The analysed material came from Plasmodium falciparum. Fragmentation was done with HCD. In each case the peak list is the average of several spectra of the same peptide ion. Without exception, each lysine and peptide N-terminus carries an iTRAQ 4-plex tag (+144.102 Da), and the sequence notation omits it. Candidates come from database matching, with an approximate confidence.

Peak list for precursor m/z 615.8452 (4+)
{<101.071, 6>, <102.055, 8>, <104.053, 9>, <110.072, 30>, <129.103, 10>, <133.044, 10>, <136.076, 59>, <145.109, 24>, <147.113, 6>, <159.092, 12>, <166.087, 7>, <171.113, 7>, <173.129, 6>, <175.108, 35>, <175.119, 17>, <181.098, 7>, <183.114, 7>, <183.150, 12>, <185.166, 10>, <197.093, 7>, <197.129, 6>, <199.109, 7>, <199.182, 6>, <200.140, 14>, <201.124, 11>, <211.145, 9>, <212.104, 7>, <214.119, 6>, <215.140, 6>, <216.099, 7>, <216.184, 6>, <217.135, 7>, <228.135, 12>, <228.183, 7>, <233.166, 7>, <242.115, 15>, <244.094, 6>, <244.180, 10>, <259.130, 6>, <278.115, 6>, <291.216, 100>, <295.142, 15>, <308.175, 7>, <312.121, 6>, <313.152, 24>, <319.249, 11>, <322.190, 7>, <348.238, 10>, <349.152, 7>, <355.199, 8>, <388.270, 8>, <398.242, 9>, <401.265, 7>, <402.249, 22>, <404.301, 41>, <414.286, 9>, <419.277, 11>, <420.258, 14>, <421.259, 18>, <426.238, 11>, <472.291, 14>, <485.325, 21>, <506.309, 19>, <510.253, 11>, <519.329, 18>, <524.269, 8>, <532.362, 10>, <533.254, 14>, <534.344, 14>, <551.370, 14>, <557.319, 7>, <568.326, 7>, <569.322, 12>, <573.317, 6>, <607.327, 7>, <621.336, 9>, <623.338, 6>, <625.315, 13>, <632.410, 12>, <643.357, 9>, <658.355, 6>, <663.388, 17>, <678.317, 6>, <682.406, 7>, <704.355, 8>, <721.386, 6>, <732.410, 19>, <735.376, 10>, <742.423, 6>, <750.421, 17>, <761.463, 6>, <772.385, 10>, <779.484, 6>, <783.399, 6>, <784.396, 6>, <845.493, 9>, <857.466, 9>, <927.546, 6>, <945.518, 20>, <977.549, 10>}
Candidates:
1. YLIESINLPTNLPLNDSQK (confidence 99%)
Modifications: only the fixed ones
Monoisotopic mass: 2459.3515 Da
Bond coverage: 12 of 18
Order not shown by the fragments: I6-N7, L8-L12, P13-L14
Marked peaks: 101.071 -> immonium Q; 102.055 -> immonium E; 136.076 -> immonium Y; 145.109 -> whole tag; 291.216 -> y1; 295.142 -> int. PTN-18; 308.175 -> b1; 313.152 -> int. PTN; 401.265 -> y2-18; 402.249 -> y2-17; 419.277 -> y2; 421.259 -> b2; 426.238 -> int. NLPT; 506.309 -> y3; 534.344 -> b3; 621.336 -> y4; 663.388 -> b4; 732.410 -> b5-18; 735.376 -> y5; 742.423 -> y12^2+; 750.421 -> b5; 845.493 -> b6-18; 945.518 -> y7; 977.549 -> b7